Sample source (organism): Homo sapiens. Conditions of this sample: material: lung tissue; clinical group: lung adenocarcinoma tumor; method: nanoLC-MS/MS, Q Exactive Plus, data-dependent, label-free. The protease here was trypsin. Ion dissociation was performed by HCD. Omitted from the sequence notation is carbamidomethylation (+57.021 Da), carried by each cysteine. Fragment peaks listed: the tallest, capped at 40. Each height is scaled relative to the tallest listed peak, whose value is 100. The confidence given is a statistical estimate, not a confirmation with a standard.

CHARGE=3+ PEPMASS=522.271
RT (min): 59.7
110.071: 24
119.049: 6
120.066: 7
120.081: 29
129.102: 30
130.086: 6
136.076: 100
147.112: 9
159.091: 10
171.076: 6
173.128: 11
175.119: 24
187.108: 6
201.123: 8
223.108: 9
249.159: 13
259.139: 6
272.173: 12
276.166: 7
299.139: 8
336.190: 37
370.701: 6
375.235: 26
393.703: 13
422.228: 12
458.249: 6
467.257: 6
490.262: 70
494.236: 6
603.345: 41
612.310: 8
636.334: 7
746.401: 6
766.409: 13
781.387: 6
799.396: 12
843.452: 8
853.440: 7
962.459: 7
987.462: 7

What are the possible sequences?
YYKGSLSYLN[+0.9840]VTR (confidence 0.99)

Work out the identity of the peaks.
imm Y (136.076); y(4) (490.262); y(5) (603.345); y(3) (375.235); y(1) (175.119); y(6) (766.409); b(7) (799.396); internal SL-CO (173.128); internal SL (201.123); a(2) (299.139); y(2) (276.166); b(8) (962.459); y(7) (853.440); b(4)-H2O (494.236); y(2)-NH3 (259.139); b(7)-H2O (781.387)

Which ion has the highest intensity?
The peak at m/z 136.076 is imm Y: the immonium ion of tyrosine.

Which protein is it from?
Cathepsin D (CTSD, P07339), residues 254 to 266.

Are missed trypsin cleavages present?
The enzyme failed to cut after K3, giving a count of 1.

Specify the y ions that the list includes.
y1, y2, y3, y4, y5, y6 and y7.